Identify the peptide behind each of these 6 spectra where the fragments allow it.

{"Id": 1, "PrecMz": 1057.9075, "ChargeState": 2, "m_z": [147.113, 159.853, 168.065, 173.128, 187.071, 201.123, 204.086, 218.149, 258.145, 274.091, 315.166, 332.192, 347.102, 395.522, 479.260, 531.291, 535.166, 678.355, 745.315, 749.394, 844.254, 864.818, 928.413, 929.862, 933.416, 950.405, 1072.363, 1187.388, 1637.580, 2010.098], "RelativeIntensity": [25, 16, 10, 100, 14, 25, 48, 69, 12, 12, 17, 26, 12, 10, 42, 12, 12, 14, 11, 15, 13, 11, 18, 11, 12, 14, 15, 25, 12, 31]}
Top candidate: SLGEC(cam)C(cam)DVEDSTTC(cam)FNAK, carrying a sodium ion in place of a proton (+21.982 Da) at an undetermined site
Probability: 90%
Assigned peaks:
m/z 147.11: y1
m/z 173.13: a2
m/z 201.12: b2
m/z 218.15: y2
m/z 258.15: b3
m/z 315.17: y3-NH3
m/z 332.19: y3
m/z 479.26: y4
m/z 535.17: internal-C(cam)C(cam)DV
m/z 844.25: b7
m/z 928.41: y8
m/z 1072.36: b9
m/z 1187.39: b10

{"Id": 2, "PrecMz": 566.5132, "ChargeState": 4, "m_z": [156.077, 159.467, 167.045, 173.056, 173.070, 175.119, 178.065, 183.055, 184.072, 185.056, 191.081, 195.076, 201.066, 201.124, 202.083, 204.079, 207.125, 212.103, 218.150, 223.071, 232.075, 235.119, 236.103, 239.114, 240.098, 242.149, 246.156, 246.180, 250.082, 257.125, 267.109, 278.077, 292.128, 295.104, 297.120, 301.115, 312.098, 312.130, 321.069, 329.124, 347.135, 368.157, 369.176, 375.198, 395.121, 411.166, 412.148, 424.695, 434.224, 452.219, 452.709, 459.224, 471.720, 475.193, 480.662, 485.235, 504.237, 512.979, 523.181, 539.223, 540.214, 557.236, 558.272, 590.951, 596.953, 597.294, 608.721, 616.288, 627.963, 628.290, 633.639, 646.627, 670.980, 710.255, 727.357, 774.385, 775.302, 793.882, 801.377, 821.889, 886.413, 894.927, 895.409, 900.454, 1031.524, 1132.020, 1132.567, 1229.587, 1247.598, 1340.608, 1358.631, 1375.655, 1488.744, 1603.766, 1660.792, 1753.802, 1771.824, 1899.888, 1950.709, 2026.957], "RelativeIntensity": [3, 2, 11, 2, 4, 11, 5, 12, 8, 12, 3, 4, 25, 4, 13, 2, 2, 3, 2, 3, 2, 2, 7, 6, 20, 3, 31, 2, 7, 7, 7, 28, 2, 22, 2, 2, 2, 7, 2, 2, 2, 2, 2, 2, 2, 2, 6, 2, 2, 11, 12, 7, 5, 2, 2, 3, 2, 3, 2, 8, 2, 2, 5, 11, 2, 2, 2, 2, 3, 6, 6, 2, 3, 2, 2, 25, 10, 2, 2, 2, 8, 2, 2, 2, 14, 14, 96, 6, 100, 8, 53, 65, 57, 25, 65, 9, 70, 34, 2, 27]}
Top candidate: W(diox)QQQGDLQDTKENREEAR
Probability: 90%
Mods: dioxidation on W1; Cleavages seen: 15 of 17; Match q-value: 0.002; Stretches of unproven order: W1-Q2, N13-R14
Assigned peaks:
m/z 173.06: internal-GD
m/z 175.12: y1
m/z 191.08: a1
m/z 242.15: internal-LQ
m/z 246.16: y2
m/z 257.13: internal-QQ
m/z 301.12: internal-QGD
m/z 329.12: b2-H2O
m/z 347.14: b2
m/z 375.20: y3
m/z 452.22: y7 2+
m/z 459.22: y11 3+
m/z 475.19: b3
m/z 504.24: y4
m/z 558.27: y9-NH3 2+
m/z 596.95: y15 3+
m/z 774.39: y6
m/z 775.30: b6
m/z 821.89: y14-H2O 2+
m/z 894.93: y15 2+
m/z 1031.52: y8
m/z 1132.02: prec 2+
m/z 1132.57: y9
m/z 1229.59: y10-H2O
m/z 1247.60: y10
m/z 1358.63: y11-NH3
m/z 1375.66: y11
m/z 1488.74: y12
m/z 1603.77: y13
m/z 1660.79: y14
m/z 1771.82: y15-NH3
m/z 1899.89: y16-NH3
m/z 2026.96: y17-H2O

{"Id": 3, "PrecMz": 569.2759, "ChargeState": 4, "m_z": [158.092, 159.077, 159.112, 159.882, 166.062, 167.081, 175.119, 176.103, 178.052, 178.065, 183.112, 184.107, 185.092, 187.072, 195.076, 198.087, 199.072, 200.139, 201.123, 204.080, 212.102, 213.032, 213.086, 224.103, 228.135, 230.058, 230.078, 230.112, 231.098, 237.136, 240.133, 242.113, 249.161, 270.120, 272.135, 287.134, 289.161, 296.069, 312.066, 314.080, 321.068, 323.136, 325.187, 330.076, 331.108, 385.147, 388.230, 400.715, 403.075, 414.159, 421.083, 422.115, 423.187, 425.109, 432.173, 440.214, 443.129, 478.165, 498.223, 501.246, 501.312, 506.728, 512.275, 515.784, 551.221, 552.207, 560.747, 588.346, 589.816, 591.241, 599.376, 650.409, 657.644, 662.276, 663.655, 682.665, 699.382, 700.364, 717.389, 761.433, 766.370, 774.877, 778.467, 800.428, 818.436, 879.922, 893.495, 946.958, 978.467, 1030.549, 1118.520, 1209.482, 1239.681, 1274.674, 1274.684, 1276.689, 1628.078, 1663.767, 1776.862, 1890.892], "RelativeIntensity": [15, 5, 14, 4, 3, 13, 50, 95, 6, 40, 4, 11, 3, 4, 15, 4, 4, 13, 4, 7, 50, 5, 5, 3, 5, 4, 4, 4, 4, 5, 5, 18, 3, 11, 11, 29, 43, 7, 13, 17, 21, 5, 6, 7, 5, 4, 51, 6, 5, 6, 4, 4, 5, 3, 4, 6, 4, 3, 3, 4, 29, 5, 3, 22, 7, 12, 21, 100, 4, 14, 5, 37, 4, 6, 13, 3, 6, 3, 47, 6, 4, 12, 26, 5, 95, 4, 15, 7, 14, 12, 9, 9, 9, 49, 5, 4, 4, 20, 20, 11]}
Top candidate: (cam)-TQPNLDNC(cam)PFHDQPHLKR
Probability: 85%
Mods: carbamidomethylation on the N-terminus and carbamidomethylation on C8; Cleavages seen: 12 of 17; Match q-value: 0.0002; Stretches of unproven order: N7-C8, P9-F10, P14-K17
Assigned peaks:
m/z 158.09: y1-NH3
m/z 159.08: b1
m/z 175.12: y1
m/z 200.14: y3-NH3 2+
m/z 287.13: b2
m/z 325.19: internal-PNL
m/z 440.21: internal-PNLD
m/z 498.22: b4
m/z 515.78: y8 2+
m/z 650.41: y5
m/z 761.43: y6-NH3
m/z 766.37: y12-NH3 2+
m/z 774.88: y12 2+
m/z 778.47: y6
m/z 879.92: y14-H2O 2+
m/z 893.50: y7
m/z 1030.55: y8
m/z 1274.67: y10
m/z 1663.77: y13
m/z 1776.86: y14
m/z 1890.89: y15

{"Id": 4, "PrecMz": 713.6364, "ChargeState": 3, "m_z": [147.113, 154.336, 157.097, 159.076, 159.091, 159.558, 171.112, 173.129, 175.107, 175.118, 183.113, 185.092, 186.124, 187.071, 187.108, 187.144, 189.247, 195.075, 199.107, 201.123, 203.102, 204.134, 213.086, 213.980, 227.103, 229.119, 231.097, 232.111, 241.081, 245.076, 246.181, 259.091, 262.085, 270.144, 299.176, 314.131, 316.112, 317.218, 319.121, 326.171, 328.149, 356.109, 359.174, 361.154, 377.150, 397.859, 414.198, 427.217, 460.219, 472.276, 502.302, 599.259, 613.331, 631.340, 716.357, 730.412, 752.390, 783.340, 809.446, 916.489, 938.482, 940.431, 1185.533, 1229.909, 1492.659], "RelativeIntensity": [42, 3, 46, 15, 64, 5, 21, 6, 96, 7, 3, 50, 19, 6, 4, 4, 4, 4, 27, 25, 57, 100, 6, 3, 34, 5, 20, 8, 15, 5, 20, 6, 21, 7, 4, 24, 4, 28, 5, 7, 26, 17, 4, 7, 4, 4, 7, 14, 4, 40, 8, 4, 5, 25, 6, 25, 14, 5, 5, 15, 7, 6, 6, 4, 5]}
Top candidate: unidentified

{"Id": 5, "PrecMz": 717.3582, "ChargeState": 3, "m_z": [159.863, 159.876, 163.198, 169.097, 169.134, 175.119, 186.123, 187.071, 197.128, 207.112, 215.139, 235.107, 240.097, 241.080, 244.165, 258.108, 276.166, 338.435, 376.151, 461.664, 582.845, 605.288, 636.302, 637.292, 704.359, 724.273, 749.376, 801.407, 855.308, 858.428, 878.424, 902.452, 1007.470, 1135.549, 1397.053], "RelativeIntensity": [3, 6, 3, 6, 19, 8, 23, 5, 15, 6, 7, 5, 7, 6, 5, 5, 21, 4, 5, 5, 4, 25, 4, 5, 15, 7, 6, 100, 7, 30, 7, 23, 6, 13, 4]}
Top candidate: AYK(cam)SELEEQLTPVAEETR
Probability: 40%
Next best: AYKSE(cam)LEEQLTPVAEETR (confidence 20%); (cam)-AYKSELEEQLTPVAEETR (confidence 15%)
Assigned peaks (first sequence):
m/z 169.13: internal-PV-CO
m/z 175.12: y1
m/z 197.13: internal-PV
m/z 207.11: a2
m/z 215.14: internal-LT
m/z 235.11: b2
m/z 240.10: internal-EQ-H2O
m/z 258.11: internal-EQ
m/z 276.17: y2
m/z 605.29: y5
m/z 636.30: b5
m/z 704.36: y6
m/z 749.38: b6
m/z 801.41: y7
m/z 878.42: b7
m/z 902.45: y8
m/z 1007.47: b8

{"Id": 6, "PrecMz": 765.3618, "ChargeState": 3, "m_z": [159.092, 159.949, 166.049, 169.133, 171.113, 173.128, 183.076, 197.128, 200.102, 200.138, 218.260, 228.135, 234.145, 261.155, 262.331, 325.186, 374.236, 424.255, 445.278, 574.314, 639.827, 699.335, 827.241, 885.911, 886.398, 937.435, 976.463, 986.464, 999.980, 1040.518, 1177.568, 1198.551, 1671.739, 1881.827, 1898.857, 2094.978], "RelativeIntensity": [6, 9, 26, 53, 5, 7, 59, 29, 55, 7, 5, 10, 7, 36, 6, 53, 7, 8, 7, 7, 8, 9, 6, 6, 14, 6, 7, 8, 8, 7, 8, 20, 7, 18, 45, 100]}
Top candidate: AQPVQVAEGSEPDGFWEALGGK and a sodium ion in place of a proton (+21.982 Da), position not fixed by the fragments
Probability: 40%
Assigned peaks:
m/z 159.09: imm(W)
m/z 169.13: internal-PV-CO
m/z 171.11: internal-VA
m/z 183.08: b2-NH3
m/z 197.13: internal-PV
m/z 200.10: b2
m/z 200.14: internal-VQ-CO
m/z 228.14: internal-VQ
m/z 261.16: y3
m/z 325.19: internal-QPV
m/z 374.24: y4
m/z 424.26: internal-PVQV
m/z 445.28: y5
m/z 885.91: y17 2+
m/z 986.46: y9
m/z 1198.55: y11
m/z 1671.74: y16
m/z 1881.83: y18-NH3
m/z 1898.86: y18
m/z 2094.98: y20

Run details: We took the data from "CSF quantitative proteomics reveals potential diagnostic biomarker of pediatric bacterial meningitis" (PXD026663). Taxonomy: Homo sapiens. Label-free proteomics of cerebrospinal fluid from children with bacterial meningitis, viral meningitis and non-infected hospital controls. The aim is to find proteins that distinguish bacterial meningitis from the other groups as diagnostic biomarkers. Proteolytic enzyme: trypsin. The spectra were recorded on Q Exactive. Peaks come from MaxQuant's processed lists, in which most multiply charged fragments are given as 1+.